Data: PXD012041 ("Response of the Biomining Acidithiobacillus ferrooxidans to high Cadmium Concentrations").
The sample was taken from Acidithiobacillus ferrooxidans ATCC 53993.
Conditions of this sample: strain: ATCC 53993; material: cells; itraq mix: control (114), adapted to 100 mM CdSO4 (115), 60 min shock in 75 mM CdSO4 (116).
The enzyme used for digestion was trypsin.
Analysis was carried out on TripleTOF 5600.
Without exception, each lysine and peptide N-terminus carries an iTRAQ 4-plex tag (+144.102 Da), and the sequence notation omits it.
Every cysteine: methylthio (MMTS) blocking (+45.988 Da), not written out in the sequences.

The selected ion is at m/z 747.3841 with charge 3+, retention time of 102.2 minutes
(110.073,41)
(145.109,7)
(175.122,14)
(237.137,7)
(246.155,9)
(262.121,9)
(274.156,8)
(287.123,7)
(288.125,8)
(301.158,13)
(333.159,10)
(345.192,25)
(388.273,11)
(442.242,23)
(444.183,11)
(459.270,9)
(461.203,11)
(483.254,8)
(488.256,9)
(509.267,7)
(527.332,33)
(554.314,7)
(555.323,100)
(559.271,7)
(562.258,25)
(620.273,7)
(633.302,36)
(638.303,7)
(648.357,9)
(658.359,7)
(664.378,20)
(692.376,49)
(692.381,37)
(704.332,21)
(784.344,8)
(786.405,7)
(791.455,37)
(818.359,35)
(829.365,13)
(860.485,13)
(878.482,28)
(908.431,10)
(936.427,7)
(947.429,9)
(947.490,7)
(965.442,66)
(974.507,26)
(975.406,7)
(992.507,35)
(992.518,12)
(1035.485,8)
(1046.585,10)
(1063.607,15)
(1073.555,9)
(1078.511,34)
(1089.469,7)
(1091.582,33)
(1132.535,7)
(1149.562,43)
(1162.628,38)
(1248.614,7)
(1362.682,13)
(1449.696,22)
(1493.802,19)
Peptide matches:
1) EAPIHVSNVAIFNAATGGGDR, 99%
Mods: only the fixed ones | Chemical formula: C94[13C]3H154N29[15N]O31 | Error: -7.3 ppm | Intensity explained: 70% | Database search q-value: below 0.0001 | Measured neutral mass: 2239.130 Da
Fragment annotation: Imm-H 110.073 | tag ion 145.109 | y1+ 175.122 | a1+ 246.155 | b1+ 274.156 | b2+ 345.192 | b3+ 442.242 | y5-NH3+ 444.183 | y5+ 461.203 | b8-NH3++ 488.256 | a4+ 527.332 | b4+ 555.323 | y6+ 562.258 | y7+ 633.302 | b5+ 692.381 | y8+ 704.332 | b6+ 791.455 | y9+ 818.359 | b7-H2O+ 860.485 | b7+ 878.482 | y10-H2O+ 947.429 | b18++ 947.490 | y10+ 965.442 | b8-H2O+ 974.507 | b8+ 992.518 | y11+ 1078.511 | b9+ 1091.582 | y12-NH3+ 1132.535 | y12+ 1149.562 | b10+ 1162.628 | y13+ 1248.614 | y14+ 1362.682 | y15+ 1449.696